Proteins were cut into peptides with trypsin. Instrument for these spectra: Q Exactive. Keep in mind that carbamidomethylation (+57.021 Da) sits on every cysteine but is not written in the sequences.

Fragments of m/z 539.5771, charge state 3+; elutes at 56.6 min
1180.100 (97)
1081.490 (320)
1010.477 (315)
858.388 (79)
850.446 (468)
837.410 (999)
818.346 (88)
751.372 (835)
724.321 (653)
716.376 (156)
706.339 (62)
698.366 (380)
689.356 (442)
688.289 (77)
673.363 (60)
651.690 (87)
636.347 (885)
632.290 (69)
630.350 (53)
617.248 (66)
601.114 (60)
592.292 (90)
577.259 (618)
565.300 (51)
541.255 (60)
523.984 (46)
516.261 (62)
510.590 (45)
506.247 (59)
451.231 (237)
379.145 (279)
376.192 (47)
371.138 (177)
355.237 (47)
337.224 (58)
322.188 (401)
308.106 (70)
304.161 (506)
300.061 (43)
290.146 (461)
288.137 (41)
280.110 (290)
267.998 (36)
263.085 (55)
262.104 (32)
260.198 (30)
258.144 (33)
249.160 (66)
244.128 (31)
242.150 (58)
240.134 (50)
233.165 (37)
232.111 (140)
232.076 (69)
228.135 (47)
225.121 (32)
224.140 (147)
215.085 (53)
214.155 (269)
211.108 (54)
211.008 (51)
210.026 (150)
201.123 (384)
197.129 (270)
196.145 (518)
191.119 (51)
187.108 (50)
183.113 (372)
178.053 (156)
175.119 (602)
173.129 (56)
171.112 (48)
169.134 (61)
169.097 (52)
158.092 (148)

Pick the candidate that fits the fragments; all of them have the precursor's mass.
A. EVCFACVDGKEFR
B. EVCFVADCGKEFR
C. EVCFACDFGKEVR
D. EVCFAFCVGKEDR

EVCFACVDGKEFR, choice A.

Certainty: very high
Identified fragments: 158.092 -> y1-NH3+, 175.119 -> y1+, 201.123 -> a2+, 211.108 -> b2-H2O+, 322.188 -> y2+, 371.138 -> b3-H2O+, 376.192 -> y6++, 379.145 -> internal CFA, 451.231 -> y3+, 541.255 -> y9++, 636.347 -> y5+, 751.372 -> y6+, 850.446 -> y7+, 1010.477 -> y8+, 1081.490 -> y9+